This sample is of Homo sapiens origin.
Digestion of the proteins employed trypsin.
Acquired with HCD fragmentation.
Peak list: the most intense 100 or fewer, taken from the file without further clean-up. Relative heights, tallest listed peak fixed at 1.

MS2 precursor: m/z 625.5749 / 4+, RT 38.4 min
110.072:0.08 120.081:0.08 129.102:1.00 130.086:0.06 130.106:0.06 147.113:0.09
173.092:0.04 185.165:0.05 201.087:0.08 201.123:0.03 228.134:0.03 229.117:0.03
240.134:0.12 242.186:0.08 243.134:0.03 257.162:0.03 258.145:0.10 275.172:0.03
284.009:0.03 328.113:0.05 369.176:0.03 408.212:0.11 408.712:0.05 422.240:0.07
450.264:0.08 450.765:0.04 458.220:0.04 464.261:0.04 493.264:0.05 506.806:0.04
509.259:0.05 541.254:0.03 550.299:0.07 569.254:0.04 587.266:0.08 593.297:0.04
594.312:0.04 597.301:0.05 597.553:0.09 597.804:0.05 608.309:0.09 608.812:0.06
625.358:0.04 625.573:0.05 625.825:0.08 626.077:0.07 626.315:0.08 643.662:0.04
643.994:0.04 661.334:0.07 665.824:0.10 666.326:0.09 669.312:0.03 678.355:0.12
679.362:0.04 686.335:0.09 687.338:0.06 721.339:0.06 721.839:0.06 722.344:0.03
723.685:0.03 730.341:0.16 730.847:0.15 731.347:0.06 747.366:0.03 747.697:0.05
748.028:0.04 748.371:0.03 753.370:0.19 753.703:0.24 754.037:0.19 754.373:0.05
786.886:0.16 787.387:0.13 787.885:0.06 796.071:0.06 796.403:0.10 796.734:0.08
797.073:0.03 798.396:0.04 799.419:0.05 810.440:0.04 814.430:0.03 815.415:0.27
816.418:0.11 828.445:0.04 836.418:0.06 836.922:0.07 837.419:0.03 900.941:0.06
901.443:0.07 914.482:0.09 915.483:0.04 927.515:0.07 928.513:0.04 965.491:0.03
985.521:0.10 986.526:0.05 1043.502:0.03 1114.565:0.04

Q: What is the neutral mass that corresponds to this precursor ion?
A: M = (m/z − 1.00728) × 4 = 2498.270 Da.

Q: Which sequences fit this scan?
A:
1. IKAEEKEVIEN(+0.98)TEAVHQQFQK: 99%

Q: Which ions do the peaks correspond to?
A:
| m/z | ion |
|---|---|
| 147.11 | y1 |
| 275.17 | y2 |
| 422.24 | y3 |
| 550.30 | y4 |
| 678.36 | y5 |
| 815.42 | y6 |
| 408.21 | y6^2 |
| 914.48 | y7 |
| 985.52 | y8 |
| 493.26 | y8^2 |
| 1114.57 | y9 |
| 608.31 | y10^2 |
| 665.82 | y11^2 |
| 730.34 | y12^2 |
| 786.89 | y13^2 |
| 836.42 | y14^2 |
| 900.94 | y15^2 |
| 643.66 | y16^3 |
| 753.37 | y19^3 |
| 796.07 | y20^3 |
| 597.30 | y20^4 |
| 242.19 | b2 |
| 828.45 | b7 |
| 927.52 | b8 |
| 464.26 | b8^2 |
| 129.10 | y1-H2O |
| 130.09 | y1-NH3 |
| 257.16 | y2-H2O |
| 258.15 | y2-NH3 |
| 661.33 | y5-NH3 |
| 798.40 | y6-NH3 |
| 721.34 | y12-H2O^2 |
| 810.44 | b7-H2O |
| 625.57 | parent^4 |
| 173.09 | int(AE-CO) |
| 201.09 | int(AE) |
| 201.12 | int(EV-CO) |
| 229.12 | int(EV) |
| 243.13 | int(IE) |
| 541.25 | int(HQQF) |
| 110.07 | imm(H) |
| 120.08 | imm(F) |
| 130.11 | y1-H2O iso1 |
| 408.71 | y6^2 iso1 |
| 597.55 | y20^4 iso1 |
| 597.80 | y20^4 iso2 |
| 608.81 | y10^2 iso1 |
| 625.83 | parent^4 iso1 |
| 626.08 | parent^4 iso2 |
| 643.99 | y16^3 iso1 |
| 666.33 | y11^2 iso1 |
| 679.36 | y5 iso1 |
| 721.84 | y12-H2O^2 iso1 |
| 722.34 | y12-H2O^2 iso2 |
| 730.85 | y12^2 iso1 |
| 731.35 | y12^2 iso2 |
| 753.70 | y19^3 iso1 |
| 754.04 | y19^3 iso2 |
| 754.37 | y19^3 iso3 |
| 787.39 | y13^2 iso1 |
| 787.89 | y13^2 iso2 |
| 796.40 | y20^3 iso1 |
| 796.73 | y20^3 iso2 |
| 797.07 | y20^3 iso3 |
| 816.42 | y6 iso1 |
| 836.92 | y14^2 iso1 |
| 837.42 | y14^2 iso2 |
| 901.44 | y15^2 iso1 |
| 915.48 | y7 iso1 |
| 928.51 | b8 iso1 |
| 986.53 | y8 iso1 |